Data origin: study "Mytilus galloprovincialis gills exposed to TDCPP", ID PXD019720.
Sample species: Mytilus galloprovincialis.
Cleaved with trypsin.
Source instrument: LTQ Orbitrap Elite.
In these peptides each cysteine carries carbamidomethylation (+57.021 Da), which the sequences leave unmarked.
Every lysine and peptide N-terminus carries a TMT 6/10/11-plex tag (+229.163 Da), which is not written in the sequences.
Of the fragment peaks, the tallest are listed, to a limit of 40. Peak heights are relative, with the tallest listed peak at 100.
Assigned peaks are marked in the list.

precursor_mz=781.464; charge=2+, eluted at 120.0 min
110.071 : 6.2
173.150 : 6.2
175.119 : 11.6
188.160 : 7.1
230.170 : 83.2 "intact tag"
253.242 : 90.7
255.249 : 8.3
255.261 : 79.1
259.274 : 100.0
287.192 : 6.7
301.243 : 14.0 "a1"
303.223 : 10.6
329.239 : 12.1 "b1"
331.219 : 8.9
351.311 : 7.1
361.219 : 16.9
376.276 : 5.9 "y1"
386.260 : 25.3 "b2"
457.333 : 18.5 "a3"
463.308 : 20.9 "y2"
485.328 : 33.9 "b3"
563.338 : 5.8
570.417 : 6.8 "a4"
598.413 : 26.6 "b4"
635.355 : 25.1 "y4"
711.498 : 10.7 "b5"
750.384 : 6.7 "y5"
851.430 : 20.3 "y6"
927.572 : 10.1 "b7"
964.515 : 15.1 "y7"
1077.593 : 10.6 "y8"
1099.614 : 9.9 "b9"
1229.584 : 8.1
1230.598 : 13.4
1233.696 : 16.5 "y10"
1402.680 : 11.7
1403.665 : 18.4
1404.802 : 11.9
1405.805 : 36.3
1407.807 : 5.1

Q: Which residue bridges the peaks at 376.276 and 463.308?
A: Delta = 87.032; match: serine (S) (residue mass 87.032).

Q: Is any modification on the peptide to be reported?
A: No, none.

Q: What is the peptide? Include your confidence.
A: VGVIITDGDSK
Assignment confidence: 99%

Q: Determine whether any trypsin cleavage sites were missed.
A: None were missed.

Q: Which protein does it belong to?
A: Uncharacterized protein (MGAL_10B005637, A0A8B6FYG0), residues 550 to 560.